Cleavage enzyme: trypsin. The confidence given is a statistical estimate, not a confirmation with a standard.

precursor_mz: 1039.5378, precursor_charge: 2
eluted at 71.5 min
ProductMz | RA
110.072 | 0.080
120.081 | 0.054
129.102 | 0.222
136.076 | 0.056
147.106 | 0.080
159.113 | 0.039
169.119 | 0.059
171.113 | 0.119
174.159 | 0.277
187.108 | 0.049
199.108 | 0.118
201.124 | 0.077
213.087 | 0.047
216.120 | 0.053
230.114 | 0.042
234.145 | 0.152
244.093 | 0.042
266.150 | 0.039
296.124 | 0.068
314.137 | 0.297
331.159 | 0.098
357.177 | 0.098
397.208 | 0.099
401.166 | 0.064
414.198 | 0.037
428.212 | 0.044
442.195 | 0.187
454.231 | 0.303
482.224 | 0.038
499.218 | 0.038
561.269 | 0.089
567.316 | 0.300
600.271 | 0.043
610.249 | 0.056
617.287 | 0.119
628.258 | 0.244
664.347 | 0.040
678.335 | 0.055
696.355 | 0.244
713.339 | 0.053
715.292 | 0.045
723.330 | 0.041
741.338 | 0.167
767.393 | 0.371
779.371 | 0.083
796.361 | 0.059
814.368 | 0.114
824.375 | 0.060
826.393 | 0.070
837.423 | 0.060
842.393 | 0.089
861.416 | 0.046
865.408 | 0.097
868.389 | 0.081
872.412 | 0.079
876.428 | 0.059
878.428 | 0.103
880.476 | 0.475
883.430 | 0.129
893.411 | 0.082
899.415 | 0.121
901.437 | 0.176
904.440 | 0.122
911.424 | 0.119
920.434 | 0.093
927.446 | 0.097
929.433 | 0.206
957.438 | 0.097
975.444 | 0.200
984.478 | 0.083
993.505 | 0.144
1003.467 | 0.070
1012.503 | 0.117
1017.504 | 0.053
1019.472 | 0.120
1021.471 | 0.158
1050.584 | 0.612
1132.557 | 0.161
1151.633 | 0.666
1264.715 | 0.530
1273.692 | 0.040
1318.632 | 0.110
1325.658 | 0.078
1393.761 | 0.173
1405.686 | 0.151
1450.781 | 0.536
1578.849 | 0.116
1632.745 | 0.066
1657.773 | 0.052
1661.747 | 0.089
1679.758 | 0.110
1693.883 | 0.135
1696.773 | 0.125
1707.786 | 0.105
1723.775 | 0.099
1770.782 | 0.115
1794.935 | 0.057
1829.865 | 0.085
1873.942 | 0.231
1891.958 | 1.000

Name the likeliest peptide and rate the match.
{"VSPTDQGELTGILAELGYSK": "99%"}

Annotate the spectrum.
1891.958 y18; 1151.633 y11; 1050.584 y10; 1450.781 y14; 1264.715 y12; 880.476 y8; 767.393 y7; 454.231 y4; 567.316 y5; 314.137 internal PTD; 628.258 internal PTDQGE; 696.355 y6; 1873.942 y18-H2O; 129.102 y1-H2O; 442.195 internal PTDQ; 1393.761 y13; 234.145 y2; 1693.883 y16; 171.113 internal GI; 199.108 internal PT; 1578.849 y15; 814.368 b8; 397.208 y3; 927.446 b9; 296.124 internal PTD-H2O; 401.166 internal SPTD; 1794.935 y17; 136.076 Imm-Y; 187.108 b2; 428.212 internal QGEL; 244.093 internal DQ; 266.150 b3-H2O; 159.113 a2; 499.218 internal PTDQG; 482.224 b5-H2O

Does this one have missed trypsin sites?
Zero.

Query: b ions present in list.
b2, b8 and b9.